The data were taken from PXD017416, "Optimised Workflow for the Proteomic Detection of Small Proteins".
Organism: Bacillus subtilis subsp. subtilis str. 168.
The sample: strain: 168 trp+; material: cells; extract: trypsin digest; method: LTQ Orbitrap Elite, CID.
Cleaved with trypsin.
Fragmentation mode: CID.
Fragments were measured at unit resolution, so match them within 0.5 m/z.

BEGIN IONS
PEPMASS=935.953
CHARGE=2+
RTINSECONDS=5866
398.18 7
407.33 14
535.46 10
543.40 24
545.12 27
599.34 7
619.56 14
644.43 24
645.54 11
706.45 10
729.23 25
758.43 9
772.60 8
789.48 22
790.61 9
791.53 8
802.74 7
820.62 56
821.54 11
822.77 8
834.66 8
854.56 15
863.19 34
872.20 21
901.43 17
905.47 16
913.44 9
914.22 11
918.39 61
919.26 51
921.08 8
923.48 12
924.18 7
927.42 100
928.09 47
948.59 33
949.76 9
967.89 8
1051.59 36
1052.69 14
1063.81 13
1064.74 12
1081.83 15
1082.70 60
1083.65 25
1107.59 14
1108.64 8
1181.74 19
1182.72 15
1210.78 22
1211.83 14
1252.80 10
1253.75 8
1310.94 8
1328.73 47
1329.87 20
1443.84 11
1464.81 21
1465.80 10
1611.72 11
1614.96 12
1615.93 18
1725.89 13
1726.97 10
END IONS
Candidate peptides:
- KQGNDFVFDNSPDFLK, 0.99
Mods: none | Formula: C85H123N21O27 | Calculated mass: 1869.8897 Da | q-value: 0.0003 | Source protein: Aldo-keto reductase IolS (iolS, P46336) | Protein positions: 89-104
Peak identities: 407.33 -> y3, 619.56 -> y5, 706.45 -> y6, 820.62 -> y7, 1082.70 -> y9, 1181.74 -> y10, 1328.73 -> y11, 1443.84 -> y12, 1614.96 -> y14, 872.20 -> y15^2, 543.40 -> b5, 789.48 -> b7, 1051.59 -> b9, 1252.80 -> b11, 1464.81 -> b13, 1611.72 -> b14, 802.74 -> y7-H2O, 1725.89 -> y15-NH3, 772.60 -> b7-NH3, 863.19 -> b15^2 or y15-H2O^2, 927.42 -> prec-H2O^2, 790.61 -> b7 13C, 821.54 -> y7 13C, 1052.69 -> b9 13C, 1083.65 -> y9 13C, 1182.72 -> y10 13C, 1253.75 -> b11 13C, 1329.87 -> y11 13C, 1465.80 -> b13 13C, 1726.97 -> y15-NH3 13C